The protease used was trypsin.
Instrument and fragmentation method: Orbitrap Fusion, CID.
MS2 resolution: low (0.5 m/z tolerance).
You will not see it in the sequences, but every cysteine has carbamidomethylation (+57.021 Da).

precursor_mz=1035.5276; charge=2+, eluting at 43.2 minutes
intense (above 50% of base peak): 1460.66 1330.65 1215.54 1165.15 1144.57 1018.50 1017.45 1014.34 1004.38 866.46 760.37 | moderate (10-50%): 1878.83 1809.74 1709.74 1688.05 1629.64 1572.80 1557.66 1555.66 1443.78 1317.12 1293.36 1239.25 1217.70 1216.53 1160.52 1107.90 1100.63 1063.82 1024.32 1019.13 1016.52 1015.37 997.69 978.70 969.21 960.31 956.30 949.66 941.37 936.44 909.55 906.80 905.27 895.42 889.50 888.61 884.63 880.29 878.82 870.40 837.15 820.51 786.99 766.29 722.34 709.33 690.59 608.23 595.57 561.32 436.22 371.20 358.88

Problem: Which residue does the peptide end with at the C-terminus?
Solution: Arginine, i.e. R.

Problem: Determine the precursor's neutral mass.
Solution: Neutral mass: 2069.041 Da; formula: (m/z − 1.00728) × 2.

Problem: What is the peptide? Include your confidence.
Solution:
1. QANAIIEDAKQQAQAEGER (0.99)

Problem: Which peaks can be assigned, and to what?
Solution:
| m/z | ion |
|---|---|
| 1215.54 | y11 |
| 760.37 | y7 |
| 1330.65 | y12 |
| 1144.57 | y10 |
| 786.99 | y14^2 |
| 936.44 | y17^2 |
| 1016.52 | y9 |
| 1572.80 | y14 |
| 878.82 | y16^2 |
| 1216.53 | y11+i |
| 1709.74 | b16 |
| 561.32 | y5 |
| 888.61 | y8 |
| 1555.66 | y14-NH3 |
| 1878.83 | b18-NH3 |
| 722.34 | b7-H2O |
| 870.40 | y8-H2O |
| 608.23 | y11^2 |

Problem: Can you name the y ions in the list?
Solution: y5, y7, y8, y9, y10, y11, y12, y14, y16 and y17.

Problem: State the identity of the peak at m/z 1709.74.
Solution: mz=1709.74; ion=b16; description=the first 16 residues (QANAIIEDAKQQAQAE), charge 1+